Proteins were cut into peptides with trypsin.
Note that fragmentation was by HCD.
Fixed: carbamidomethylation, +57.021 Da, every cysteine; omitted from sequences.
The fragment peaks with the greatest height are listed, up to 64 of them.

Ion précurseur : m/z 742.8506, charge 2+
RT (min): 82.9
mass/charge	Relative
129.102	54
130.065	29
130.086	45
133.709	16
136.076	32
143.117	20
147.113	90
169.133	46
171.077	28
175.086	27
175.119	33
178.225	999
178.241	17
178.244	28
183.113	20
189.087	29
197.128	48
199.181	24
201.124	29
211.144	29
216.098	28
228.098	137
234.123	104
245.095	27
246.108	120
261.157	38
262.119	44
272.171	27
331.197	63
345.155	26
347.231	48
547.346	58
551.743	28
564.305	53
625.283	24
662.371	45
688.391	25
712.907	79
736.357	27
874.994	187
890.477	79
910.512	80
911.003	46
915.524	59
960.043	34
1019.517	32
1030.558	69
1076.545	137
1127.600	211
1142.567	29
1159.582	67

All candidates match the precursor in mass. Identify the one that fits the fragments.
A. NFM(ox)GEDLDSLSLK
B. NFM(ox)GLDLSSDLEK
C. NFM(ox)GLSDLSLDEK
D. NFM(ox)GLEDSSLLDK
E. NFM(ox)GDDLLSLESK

(A)
Match counts for b and y ions: 8 for A, 4 for B, 4 for C, 5 for D and 4 for E.

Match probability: 0.99
Assignments:
y1: 147.113
y3: 347.231
y5: 547.346
y6: 662.371
y8: 890.477
y9: 1019.517
y10: 1076.545
b2: 262.119
y1-H2O: 129.102
y1-NH3: 130.086
y11-CH4SO: 1159.582
b2-NH3: 245.095
b3-CH4SO: 345.155
a2: 234.123